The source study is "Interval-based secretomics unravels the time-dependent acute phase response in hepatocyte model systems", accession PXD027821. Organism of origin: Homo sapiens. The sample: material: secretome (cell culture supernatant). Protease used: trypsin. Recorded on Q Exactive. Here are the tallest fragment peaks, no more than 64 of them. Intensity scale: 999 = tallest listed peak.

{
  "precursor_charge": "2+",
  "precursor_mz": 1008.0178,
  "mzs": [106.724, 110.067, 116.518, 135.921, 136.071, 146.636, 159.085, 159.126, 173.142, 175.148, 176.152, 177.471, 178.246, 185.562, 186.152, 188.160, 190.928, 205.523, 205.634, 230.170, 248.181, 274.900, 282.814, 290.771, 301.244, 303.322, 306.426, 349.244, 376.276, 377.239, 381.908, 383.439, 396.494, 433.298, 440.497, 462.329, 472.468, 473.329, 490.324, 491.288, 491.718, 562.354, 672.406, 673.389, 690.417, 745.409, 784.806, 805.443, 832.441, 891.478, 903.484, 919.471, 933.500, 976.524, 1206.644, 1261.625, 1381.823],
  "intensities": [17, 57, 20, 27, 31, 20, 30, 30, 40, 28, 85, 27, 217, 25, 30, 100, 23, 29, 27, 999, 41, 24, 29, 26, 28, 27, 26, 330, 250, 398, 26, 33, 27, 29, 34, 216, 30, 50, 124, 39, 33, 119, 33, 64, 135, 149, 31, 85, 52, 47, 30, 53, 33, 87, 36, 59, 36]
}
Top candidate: [+229.1629]-FIM[+15.9949]GDSSVQDQWK[+229.1629] (confident)
Chemical formula: C84[13C]8H141N19[15N]2O27S; Theoretical neutral mass: 2014.0236 Da; Error: -1.2 ppm; Explained intensity: 66%; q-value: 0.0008; From protein: Tyrosine-protein phosphatase non-receptor type 1 (PTPN1, P18031); Precursor neutral mass: 2014.021 Da; Stretches of unproven order: M3-D5, S6-V8
Peak labels: tag ion = 230.170 | b1 = 377.239 | a1 = 349.244 | y1 = 376.276 | a2 = 462.329 | b5-CH4SO = 745.409 | y3 = 690.417 | b2 = 490.324 | y2 = 562.354 | y4 = 805.443 | y3-NH3 = 673.389 | b10-CH4SO = 1261.625 | b7-CH4SO = 919.471 | b6-CH4SO = 832.441 | y8 = 1206.644 | y5 = 933.500 | y3-H2O = 672.406